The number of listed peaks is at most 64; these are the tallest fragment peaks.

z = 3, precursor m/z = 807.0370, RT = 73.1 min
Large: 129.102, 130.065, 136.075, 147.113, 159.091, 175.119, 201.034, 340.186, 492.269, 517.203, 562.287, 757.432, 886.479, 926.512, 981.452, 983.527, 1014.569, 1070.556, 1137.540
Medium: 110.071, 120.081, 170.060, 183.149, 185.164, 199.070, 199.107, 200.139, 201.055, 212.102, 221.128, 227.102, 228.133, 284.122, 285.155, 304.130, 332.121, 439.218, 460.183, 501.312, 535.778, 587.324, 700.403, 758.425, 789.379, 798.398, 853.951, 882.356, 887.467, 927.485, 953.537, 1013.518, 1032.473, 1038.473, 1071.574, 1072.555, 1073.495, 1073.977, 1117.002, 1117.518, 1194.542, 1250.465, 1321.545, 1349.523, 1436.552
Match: not identified
Measured neutral mass: 2418.089 Da

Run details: In terms of species, the sample is from Tenebrio molitor. Sample details: material: ovary; time: 1 days post-eclosion. Proteolysis was carried out with trypsin. Setup: Q Exactive HF, HCD.